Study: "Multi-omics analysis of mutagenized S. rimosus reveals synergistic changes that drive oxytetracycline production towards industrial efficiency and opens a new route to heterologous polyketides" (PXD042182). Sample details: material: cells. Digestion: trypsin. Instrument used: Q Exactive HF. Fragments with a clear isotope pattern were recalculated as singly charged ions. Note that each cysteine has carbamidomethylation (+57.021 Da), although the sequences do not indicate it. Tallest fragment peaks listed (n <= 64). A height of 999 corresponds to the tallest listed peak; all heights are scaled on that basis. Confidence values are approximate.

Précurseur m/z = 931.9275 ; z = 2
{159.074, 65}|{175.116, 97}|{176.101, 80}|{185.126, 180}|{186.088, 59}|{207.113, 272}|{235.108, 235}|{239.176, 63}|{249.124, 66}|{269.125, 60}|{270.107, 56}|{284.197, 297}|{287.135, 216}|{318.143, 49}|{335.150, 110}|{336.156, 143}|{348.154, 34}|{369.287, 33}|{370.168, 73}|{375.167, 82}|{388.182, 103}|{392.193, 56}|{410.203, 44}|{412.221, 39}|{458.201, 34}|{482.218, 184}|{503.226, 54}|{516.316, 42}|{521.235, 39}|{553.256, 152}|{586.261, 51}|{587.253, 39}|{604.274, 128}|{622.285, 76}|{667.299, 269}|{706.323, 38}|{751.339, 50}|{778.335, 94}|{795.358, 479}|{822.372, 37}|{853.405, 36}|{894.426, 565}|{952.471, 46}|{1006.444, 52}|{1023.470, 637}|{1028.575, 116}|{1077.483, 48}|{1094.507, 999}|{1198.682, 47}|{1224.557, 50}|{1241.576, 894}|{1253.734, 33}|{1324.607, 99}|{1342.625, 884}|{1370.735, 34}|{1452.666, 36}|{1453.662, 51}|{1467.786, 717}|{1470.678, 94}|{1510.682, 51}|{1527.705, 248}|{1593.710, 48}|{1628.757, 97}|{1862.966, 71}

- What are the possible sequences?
  SFTGQTFAEVQNAFCR (99%)

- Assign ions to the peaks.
  1094.507	y9+
1241.576	y10+
1342.625	y11+
1023.470	y8+
894.426	y7+
795.358	y6+
207.113	a2+
667.299	y5+
1527.705	y13+
235.108	b2+
287.135	int TGQ
482.218	y3+
553.256	y4+
336.156	b3+
604.274	b6-H2O+
335.150	y2+
388.182	int TGQT
1324.607	y11-H2O+
175.116	y1+
1628.757	y14+
778.335	y6-NH3+
1470.678	y12+
375.167	b4-H2O+
622.285	b6+
249.124	int FT
269.125	int TGQ-H2O
186.088	int GQ
503.226	b5-H2O+
1006.444	y8-NH3+
1453.662	y12-NH3+
1224.557	y10-NH3+
751.339	b7-H2O+
318.143	b3-H2O+
1077.483	y9-NH3+
521.235	b5+
822.372	b8-H2O+
1452.666	y12-H2O+
348.154	int FAE

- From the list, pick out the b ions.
  b2, b3, b5 and b6.